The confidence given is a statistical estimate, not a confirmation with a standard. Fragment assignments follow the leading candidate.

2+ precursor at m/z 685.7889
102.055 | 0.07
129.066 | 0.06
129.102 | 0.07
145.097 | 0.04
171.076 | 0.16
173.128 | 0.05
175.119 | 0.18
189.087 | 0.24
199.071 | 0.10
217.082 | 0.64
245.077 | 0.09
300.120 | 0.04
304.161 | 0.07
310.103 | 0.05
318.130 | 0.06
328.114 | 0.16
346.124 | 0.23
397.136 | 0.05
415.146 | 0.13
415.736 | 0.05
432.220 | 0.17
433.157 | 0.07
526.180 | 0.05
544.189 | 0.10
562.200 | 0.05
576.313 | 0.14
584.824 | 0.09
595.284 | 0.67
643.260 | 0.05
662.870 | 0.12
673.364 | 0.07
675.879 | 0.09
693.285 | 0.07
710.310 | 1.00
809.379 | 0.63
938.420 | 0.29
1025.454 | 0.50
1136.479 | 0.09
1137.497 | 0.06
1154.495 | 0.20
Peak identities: {"175.119": "y(1) +R", "304.161": "y(2) +E", "432.220": "y(3) +Q", "595.284": "y(4) +Y", "710.310": "y(5) +D", "809.379": "y(6) +V", "938.420": "y(7) +E", "1025.454": "y(8) +S", "1154.495": "y(9) +E", "217.082": "b(2) +TD", "346.124": "b(3) +E", "433.157": "b(4) +S", "562.200": "b(5) +E", "693.285": "y(5)-17", "1136.479": "y(9)-18", "199.071": "b(2)-18", "328.114": "b(3)-18", "415.146": "b(4)-18", "544.189": "b(5)-18", "643.260": "b(6)-18", "189.087": "a(2)", "318.130": "a(3)", "245.077": "internal DE", "102.055": "Imm-E"}
Proposed peptides:
1. TDESEVDYQER (0.99)
Molecular formula: C55H83N15O26; Calculated monoisotopic mass: 1369.5634 Da; Explained intensity: 83%; Bonds covered: 9 of 10; Precursor neutral mass: 1369.563 Da; Order taken from the database: T1-D2

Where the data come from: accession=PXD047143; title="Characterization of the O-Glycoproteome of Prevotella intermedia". The sample was obtained from Prevotella intermedia ATCC 25611 = DSM 20706. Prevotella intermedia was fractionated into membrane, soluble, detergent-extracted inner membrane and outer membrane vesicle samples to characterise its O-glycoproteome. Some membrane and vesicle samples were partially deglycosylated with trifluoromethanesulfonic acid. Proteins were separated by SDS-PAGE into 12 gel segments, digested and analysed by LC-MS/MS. The enzyme used for digestion was trypsin. Instrument | Orbitrap Fusion Lumos.